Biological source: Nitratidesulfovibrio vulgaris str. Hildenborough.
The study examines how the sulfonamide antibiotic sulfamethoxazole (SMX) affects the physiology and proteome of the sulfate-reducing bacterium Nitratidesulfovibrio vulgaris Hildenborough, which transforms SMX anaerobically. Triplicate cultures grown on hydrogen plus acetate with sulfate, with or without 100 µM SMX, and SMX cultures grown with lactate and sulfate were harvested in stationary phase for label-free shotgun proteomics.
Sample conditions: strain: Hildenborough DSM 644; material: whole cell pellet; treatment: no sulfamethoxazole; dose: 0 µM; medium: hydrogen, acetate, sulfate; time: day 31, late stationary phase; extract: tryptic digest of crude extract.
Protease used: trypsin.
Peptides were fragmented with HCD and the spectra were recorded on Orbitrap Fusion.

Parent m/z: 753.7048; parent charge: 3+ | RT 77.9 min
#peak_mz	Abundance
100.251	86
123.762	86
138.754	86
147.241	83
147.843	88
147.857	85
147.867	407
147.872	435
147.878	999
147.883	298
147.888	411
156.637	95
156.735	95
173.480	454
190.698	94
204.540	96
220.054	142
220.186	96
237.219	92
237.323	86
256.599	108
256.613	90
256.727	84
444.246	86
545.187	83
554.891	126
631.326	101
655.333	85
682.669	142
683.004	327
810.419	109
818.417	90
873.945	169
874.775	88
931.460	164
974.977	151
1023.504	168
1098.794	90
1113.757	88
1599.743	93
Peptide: AAAPSDGADITDASIWTLDGRR
Assignment confidence: weak, 60%
Lower-ranked matches: none
Observed mass: 2258.093 Da
Annotation:
m/z 683.004: y19³⁺ 13C
m/z 873.945: y16²⁺
m/z 1023.504: y19²⁺
m/z 931.460: y17²⁺
m/z 974.977: y18²⁺
m/z 682.669: y19³⁺